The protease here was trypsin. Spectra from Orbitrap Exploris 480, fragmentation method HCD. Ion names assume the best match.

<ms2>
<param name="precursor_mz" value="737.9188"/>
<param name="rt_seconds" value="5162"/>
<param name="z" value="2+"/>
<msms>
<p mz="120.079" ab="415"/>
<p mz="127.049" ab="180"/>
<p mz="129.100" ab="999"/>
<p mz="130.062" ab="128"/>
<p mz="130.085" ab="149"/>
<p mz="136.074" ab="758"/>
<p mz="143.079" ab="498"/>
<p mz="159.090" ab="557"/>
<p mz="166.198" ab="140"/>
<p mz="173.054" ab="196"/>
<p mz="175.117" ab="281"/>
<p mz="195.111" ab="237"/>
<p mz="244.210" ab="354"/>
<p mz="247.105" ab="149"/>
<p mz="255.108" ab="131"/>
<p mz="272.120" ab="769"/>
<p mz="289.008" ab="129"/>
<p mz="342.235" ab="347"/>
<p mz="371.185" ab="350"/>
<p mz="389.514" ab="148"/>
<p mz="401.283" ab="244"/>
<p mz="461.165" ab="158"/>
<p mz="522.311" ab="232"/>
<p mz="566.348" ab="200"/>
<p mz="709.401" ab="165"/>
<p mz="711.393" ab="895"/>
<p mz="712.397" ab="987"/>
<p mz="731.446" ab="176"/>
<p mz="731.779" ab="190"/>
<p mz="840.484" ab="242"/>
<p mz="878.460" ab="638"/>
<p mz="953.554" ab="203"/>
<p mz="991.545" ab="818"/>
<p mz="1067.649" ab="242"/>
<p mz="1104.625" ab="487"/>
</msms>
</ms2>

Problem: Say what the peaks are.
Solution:
| m/z | ion |
|---|---|
| 175.117 | y1 |
| 401.283 | y3 |
| 878.460 | y7 |
| 991.545 | y8 |
| 1104.625 | y9 |
| 143.079 | b2 |
| 272.120 | b3 |
| 371.185 | b4 |
| 120.079 | F immonium |

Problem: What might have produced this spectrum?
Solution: AAEVILSQFDLLR
Probability correct: 99%

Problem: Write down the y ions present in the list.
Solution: y1, y3, y7, y8 and y9.

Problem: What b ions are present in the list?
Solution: b2, b3 and b4.

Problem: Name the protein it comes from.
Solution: Exocyst complex component EXO70A1 (EXO70A1, Q9LZD3), residues 72 to 84.